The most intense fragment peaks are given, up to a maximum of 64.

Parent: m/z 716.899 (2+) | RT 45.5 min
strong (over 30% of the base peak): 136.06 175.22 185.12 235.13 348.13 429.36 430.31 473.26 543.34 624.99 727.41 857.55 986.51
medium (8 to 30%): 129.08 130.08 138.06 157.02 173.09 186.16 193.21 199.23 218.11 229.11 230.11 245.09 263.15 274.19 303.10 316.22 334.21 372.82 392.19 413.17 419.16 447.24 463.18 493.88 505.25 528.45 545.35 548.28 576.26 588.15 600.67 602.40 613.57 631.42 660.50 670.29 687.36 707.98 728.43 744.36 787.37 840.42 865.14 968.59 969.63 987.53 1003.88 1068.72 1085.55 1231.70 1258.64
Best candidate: IAYVEIGAADVRR, 99%
Modifications: none
Monoisotopic mass: 1431.7834 Da
Matched intensity: 60%
Backbone bonds with an ion: 10 of 12
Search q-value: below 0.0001
From protein: ATP-binding protein (MSMEG_1934, A0QTR2)
Position in protein: 57-69
Species: Mycolicibacterium smegmatis
Observed mass: 1431.783 Da
Order not shown by the fragments: V11-R12
What each peak is: 136.06 imm. Y, 157.02 a2 or y1-18, 175.22 y1, 185.12 b2, 348.13 b3, 372.82 y7^2, 419.16 a4, 429.36 y8^2, 430.31 y3, 447.24 b4, 493.88 y9^2, 543.34 y10^2, 545.35 y4, 548.28 a5, 576.26 b5, 624.99 y11^2, 660.50 y12^2, 687.36 y6, 707.98 prec-18^2, 727.41 y7-17, 744.36 y7, 840.42 y8-17, 857.55 y8, 986.51 y9, 987.53 y9 13C, 1085.55 y10, 1258.64 b12

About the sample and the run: Sampled organism(s): Mycolicibacterium smegmatis. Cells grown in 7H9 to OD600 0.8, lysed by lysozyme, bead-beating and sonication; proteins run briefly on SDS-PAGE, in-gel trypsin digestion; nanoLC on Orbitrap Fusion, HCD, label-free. Sample details: material: whole cells; medium: Middlebrook 7H9; time: mid-exponential phase (OD600 0.8); genotype: nagA deletion mutant. Digestion was done with trypsin. Measurements were performed with Orbitrap Fusion as the instrument. Fragment tolerance: 0.5 m/z.